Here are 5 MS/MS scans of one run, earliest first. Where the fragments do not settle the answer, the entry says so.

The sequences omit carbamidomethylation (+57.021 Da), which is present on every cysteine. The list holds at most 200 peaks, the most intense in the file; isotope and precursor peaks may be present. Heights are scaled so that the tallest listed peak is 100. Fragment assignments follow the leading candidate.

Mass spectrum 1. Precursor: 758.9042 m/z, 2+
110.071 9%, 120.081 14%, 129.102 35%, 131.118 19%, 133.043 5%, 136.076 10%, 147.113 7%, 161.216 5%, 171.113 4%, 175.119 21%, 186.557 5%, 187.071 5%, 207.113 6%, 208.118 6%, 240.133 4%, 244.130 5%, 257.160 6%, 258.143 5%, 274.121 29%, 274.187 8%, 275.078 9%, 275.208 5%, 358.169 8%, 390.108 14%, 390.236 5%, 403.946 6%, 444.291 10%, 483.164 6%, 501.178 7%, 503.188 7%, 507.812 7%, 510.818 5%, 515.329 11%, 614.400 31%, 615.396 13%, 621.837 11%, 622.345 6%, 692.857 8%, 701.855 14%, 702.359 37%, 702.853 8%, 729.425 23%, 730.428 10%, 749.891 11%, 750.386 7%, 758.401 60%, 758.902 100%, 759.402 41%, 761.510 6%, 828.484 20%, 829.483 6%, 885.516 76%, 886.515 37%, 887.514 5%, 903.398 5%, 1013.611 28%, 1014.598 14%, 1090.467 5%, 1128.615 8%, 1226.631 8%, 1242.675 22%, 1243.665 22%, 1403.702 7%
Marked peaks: 175.119 is y(1), 274.187 is y(2), 444.291 is y(4), 515.329 is y(5), 614.400 is y(6), 729.425 is y(7), 828.484 is y(8), 885.516 is y(9), 1013.611 is y(10), 1128.615 is y(11), 1242.675 is y(12), 621.837 is y(12)(2+), 701.855 is y(13)(2+), 274.121 is b(2), 503.188 is b(4), 257.160 is y(2)-NH3, 692.857 is y(13)-H2O(2+), 749.891 is parent-NH3(2+), 758.401 is parent(2+), 171.113 is internal-VA, 244.130 is internal-DK, 275.078 is internal-CN, 358.169 is internal-NDK, 390.108 is internal-CND, 133.043 is immonium C(cam), 702.359 is y(13)(2+)+i, 730.428 is y(7)+i, 750.386 is parent-NH3(2+)+i, 758.902 is parent(2+)+i, 759.402 is parent(2+)+2i, 829.483 is y(8)+i, 886.515 is y(9)+i, 887.514 is y(9)+2i
Proposed peptide: ICNDKGVDVAGIVR selected as M+1 - 0.99

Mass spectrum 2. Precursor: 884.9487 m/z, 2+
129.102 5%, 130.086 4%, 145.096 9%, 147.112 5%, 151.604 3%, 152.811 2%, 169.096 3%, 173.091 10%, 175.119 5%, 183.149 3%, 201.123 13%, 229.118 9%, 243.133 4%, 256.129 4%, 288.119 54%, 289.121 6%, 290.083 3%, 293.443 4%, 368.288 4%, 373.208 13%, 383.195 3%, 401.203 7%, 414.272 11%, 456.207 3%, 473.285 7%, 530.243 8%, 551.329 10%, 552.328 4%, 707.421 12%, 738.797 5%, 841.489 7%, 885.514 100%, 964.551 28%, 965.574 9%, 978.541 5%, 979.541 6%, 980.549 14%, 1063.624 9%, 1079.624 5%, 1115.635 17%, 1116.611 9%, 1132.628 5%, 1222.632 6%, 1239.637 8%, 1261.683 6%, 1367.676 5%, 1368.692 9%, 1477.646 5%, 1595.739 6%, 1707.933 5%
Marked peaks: none made
Proposed peptide: unassigned

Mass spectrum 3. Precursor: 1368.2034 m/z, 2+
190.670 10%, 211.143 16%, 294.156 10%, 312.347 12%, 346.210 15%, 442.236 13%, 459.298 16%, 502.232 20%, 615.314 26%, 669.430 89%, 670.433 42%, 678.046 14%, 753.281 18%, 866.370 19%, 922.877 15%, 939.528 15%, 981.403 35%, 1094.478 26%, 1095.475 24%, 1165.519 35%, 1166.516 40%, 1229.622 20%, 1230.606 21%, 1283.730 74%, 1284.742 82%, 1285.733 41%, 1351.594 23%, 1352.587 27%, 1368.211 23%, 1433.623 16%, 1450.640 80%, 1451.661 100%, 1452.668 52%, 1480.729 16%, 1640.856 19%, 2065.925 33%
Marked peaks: 346.210 is y(3), 459.298 is y(4), 669.430 is y(6), 1283.730 is y(12), 294.156 is b(3), 753.281 is b(7), 866.370 is b(8), 981.403 is b(9), 1094.478 is b(10), 1165.519 is b(11), 1351.594 is b(12), 1450.640 is b(13), 1433.623 is b(13)-NH3, 211.143 is internal-IP, 502.232 is internal-PGAFE, 615.314 is internal-PGAFEI, 670.433 is y(6)+i, 1095.475 is b(10)+i, 1166.516 is b(11)+i, 1284.742 is y(12)+i, 1352.587 is b(12)+i
Proposed peptide: HGVNDDDIDIAWVPGAFEIPLIAQK selected as M+2 - 0.90

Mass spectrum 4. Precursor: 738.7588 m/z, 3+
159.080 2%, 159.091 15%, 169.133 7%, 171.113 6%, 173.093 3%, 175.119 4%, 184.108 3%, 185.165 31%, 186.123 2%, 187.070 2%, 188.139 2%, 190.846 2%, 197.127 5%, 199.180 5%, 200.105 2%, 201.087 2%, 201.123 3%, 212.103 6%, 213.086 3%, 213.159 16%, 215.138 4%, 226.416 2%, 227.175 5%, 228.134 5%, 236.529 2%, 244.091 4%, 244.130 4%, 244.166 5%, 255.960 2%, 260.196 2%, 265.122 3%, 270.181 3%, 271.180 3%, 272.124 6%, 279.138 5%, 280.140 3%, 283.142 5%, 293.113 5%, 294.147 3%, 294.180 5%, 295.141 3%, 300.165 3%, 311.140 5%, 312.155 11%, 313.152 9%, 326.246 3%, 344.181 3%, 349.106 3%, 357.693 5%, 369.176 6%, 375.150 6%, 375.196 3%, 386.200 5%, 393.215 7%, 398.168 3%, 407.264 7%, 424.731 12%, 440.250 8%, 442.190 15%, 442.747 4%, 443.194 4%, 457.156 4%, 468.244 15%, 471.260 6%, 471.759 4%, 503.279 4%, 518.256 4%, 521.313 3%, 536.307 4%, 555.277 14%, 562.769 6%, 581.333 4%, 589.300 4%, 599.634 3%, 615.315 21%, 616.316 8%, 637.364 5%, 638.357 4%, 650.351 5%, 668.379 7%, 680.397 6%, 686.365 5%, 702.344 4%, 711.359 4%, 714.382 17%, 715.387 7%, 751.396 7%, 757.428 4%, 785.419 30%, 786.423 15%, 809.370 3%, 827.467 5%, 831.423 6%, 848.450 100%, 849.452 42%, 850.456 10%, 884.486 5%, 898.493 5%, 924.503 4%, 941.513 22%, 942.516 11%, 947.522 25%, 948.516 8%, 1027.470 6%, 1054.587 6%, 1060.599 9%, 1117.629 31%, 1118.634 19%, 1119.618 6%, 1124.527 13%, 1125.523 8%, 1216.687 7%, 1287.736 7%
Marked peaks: 294.180 is y(2), 407.264 is y(3), 536.307 is y(4), 637.364 is y(5), 751.396 is y(6), 848.450 is y(7), 424.731 is y(7)(2+), 947.522 is y(8), 1060.599 is y(9), 1117.629 is y(10), 1216.687 is y(11), 1287.736 is y(12), 213.159 is b(2), 581.333 is b(6), 680.397 is b(7), 827.467 is b(8), 831.423 is y(7)-NH3, 185.165 is a(2), 228.134 is internal-AVG, 270.181 is internal-VAV, 272.124 is internal-VDG, 295.141 is internal-PNT-H2O, 312.155 is internal-PVD, 313.152 is internal-PNT, 344.181 is internal-TEL, 369.176 is internal-PVDG, 442.190 is internal-PNTE, 468.244 is internal-PVDGV, 555.277 is internal-PNTEL, 615.315 is internal-PVDGVF, 702.344 is internal-PNTELF, 443.194 is internal-PNTE+i, 616.316 is internal-PVDGVF+i, 849.452 is y(7)+i, 850.456 is y(7)+2i, 1118.634 is y(10)+i
Proposed peptide: VLPVDGVFVAVGIVPNTELFK selected as M+1 - 0.99

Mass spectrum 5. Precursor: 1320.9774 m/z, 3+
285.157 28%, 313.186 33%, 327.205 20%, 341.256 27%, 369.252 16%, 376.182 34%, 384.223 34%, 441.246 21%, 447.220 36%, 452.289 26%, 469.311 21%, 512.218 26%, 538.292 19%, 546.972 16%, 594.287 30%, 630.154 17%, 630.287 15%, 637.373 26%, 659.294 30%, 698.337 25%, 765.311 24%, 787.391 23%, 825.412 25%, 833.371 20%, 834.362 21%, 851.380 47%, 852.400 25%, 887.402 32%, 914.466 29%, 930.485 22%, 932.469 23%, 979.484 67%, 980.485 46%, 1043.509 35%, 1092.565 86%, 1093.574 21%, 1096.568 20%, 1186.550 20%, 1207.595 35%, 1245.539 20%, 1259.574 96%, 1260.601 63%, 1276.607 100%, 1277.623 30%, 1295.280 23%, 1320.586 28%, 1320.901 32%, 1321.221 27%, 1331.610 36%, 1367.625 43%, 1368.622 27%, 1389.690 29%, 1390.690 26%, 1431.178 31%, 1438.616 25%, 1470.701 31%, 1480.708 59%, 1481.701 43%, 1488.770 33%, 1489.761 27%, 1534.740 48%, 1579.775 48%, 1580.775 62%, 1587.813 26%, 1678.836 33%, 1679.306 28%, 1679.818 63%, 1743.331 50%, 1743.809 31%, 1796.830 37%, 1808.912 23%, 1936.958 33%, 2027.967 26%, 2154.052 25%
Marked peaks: 376.182 is y(4), 447.220 is y(5), 594.287 is y(6), 851.380 is y(8), 979.484 is y(9), 1092.565 is y(10), 1207.595 is y(11), 1367.625 is y(12), 1480.708 is y(13), 1579.775 is y(14), 1678.836 is y(15), 2027.967 is y(18), 1331.610 is y(24)(2+), 1431.178 is y(26)(2+), 1796.830 is y(35)(2+), 369.252 is b(4), 833.371 is y(8)-H2O, 834.362 is y(8)-NH3, 637.373 is b(8)-H2O, 341.256 is a(4), 313.186 is internal-IAQ, 327.205 is internal-GVIG, 384.223 is internal-IAQA, 980.485 is y(9)+i, 1093.574 is y(10)+i, 1368.622 is y(12)+i, 1481.701 is y(13)+i, 1580.775 is y(14)+i
Proposed peptide: VGVIGAGTM[Oxidation]GAGIAQAFAQ[Deamidated]TDGYEVVLCDIKQEFADGGK - 0.40; alternatively VGVIGAGTM[Oxidation]GAGIAQ[Deamidated]AFAQTDGYEVVLCDIKQEFADGGK - 0.25; alternatively VGVIGAGTM[Oxidation]GAGIAQAFAQTDGYEVVLCDIKQEFADGGK selected as M+1 - 0.15

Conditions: Organisms in this study: Anaerostipes caccae and Pseudoramibacter alactolyticus. The sample: material: cells; time: mid-exponential phase. Protease used: trypsin. Instrument: Q Exactive (fragmentation by HCD).